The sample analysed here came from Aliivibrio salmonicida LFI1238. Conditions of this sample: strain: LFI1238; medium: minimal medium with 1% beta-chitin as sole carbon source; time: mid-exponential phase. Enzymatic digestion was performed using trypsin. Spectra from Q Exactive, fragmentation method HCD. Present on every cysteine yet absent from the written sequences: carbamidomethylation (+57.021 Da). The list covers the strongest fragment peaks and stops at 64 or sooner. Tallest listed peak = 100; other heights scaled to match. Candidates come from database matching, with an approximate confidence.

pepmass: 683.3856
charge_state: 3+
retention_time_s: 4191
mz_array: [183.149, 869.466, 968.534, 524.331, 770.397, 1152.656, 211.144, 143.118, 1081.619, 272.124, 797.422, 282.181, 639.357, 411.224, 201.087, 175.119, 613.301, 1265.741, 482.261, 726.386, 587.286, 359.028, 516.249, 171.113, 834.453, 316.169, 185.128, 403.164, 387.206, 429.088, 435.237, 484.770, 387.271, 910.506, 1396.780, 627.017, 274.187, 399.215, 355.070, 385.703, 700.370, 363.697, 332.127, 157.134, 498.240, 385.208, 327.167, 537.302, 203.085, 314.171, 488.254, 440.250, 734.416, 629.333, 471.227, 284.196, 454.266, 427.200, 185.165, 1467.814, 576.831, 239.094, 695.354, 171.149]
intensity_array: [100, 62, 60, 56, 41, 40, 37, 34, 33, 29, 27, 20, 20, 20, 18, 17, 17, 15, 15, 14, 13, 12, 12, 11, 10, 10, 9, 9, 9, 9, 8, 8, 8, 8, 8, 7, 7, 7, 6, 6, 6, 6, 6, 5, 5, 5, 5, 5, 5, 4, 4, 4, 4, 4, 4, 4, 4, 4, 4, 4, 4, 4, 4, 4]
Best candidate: AVPIAEAMLAIVVMDHLVR (very high)
Modifications: none
Molecular formula: C92H158N24O24S2
Calculated monoisotopic mass: 2047.1322 Da
Mass error: +1.3 ppm
Intensity explained: 81%
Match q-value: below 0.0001
Protein match: Chorismate synthase (aroC, B6EII3)
Residues: 328-346
Organism: Aliivibrio salmonicida
Order not fixed by the main ion series: A1-V2, P3-I4, A5-E6
Identified fragments:
m/z 143.118: a(2)
m/z 157.134: int. IA-28
m/z 171.113: b(2)
m/z 175.119: y(1)
m/z 183.149: int. PI-28
m/z 185.128: int. IA
m/z 201.087: int. AE
m/z 203.085: int. AM
m/z 211.144: int. PI
m/z 272.124: int. AEA
m/z 274.187: y(2)
m/z 282.181: int. PIA
m/z 284.196: int. AIV
m/z 314.171: int. IAE
m/z 316.169: int. AML
m/z 332.127: int. EAM
m/z 385.208: int. IAEA
m/z 385.703: y(6)^2
m/z 387.206: int. AMLA
m/z 387.271: y(3)
m/z 403.164: int. AEAM
m/z 411.224: int. PIAE
m/z 435.237: y(7)^2
m/z 482.261: int. PIAEA
m/z 484.770: y(8)^2
m/z 524.331: y(4)
m/z 576.831: y(10)^2
m/z 613.301: int. PIAEAM
m/z 639.357: y(5)
m/z 734.416: y(13)^2
m/z 770.397: y(6)
m/z 834.453: y(15)^2
m/z 869.466: y(7)
m/z 968.534: y(8)
m/z 1081.619: y(9)
m/z 1152.656: y(10)
m/z 1265.741: y(11)
m/z 1396.780: y(12)
m/z 1467.814: y(13)